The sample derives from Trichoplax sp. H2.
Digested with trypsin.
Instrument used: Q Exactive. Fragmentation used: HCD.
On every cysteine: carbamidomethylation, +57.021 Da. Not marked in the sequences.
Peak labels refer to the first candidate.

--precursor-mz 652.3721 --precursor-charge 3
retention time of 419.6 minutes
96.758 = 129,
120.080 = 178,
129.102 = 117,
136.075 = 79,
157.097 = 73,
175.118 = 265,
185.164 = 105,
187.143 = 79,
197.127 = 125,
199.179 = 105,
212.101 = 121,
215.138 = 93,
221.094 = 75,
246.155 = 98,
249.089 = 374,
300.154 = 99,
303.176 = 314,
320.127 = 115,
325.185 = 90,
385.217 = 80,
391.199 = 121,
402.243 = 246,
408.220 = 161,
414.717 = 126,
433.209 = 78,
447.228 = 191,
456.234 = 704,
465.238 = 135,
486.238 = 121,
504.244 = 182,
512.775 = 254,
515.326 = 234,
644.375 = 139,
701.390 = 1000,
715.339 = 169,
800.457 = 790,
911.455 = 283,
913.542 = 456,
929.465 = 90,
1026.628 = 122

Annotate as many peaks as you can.
175.118 = y(1) | 246.155 = y(2) | 303.176 = y(3) | 402.243 = y(4) | 515.326 = y(5) | 644.375 = y(6) | 701.390 = y(7) | 800.457 = y(8) | 913.542 = y(9) | 1026.628 = y(10) | 249.089 = b(2) | 320.127 = b(3) | 433.209 = b(4) | 504.244 = b(5) | 715.339 = b(7) | 929.465 = b(9) | 385.217 = y(4)-NH3 | 486.238 = b(5)-H2O | 911.455 = b(9)-H2O | 221.094 = a(2) | 129.102 = int(VG-CO) | 157.097 = int(VG) | 187.143 = int(LT-CO) | 197.127 = int(LT-H2O) | 212.101 = int(PN) | 215.138 = int(LT) | 300.154 = int(GEL) | 325.185 = int(PNL)

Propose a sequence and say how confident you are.
M[Oxidation]TAIAPNLTLLVGELVGAR
Probability correct: 99%
Close rivals: none

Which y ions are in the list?
y1, y2, y3, y4, y5, y6, y7, y8, y9 and y10.

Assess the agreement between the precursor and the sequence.
theoretical_mz=652.3713; error=+1.2 ppm.

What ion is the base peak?
m/z 701.390: y(7), the last 7 residues (GELVGAR), charge 1+.

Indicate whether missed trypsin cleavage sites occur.
Zero.